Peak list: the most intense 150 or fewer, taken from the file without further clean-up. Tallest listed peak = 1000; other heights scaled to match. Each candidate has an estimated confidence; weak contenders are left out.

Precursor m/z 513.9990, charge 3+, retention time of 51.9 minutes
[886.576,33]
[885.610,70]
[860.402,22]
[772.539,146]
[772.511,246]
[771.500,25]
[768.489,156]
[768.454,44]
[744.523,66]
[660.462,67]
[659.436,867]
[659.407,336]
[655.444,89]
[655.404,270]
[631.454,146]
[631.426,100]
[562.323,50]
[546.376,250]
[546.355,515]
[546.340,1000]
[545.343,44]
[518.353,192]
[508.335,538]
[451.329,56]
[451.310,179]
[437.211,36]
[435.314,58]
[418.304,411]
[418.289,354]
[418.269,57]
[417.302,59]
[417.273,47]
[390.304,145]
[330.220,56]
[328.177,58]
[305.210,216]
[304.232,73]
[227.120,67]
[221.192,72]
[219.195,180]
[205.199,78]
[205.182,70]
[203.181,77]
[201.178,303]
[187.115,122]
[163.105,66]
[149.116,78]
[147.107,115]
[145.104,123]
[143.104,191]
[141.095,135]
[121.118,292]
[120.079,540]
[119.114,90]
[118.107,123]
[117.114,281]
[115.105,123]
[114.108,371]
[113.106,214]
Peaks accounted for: 451.310 is y1 +K[iTRAQ8plex] | 508.335 is y2 +G | 655.404 is y3 +F | 768.489 is y4 +L | 418.289 is b1 +[iTRAQ8plex]-L | 546.355 is b2 +Q | 659.436 is b3 +L | 772.511 is b4 +I | 885.610 is b5 +L | 390.304 is a1 | 518.353 is a2 | 631.454 is a3 | 744.523 is a4 | 305.210 is cleaved tag | 113.106 is reporter ion | 114.108 is reporter ion | 115.105 is reporter ion | 117.114 is reporter ion | 118.107 is reporter ion | 119.114 is reporter ion | 121.118 is reporter ion
Rank 1: [iTRAQ8plex]-LQLILFGK[iTRAQ8plex]
Match confidence: moderate
Close rivals: [iTRAQ8plex]-LQLLLFGK[iTRAQ8plex], very low
Leucine and isoleucine cannot be told apart here.
Measured neutral mass: 1538.975 Da

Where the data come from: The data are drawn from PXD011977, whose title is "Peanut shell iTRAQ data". Sample source (organism): Arachis hypogaea. Recorded for this sample: run type: fraction series; material: shell; extract: high-pH reversed-phase peptide fraction; itraq channels: mixed treatment conditions. Protease used: trypsin. For these measurements the instrument was TripleTOF 5600.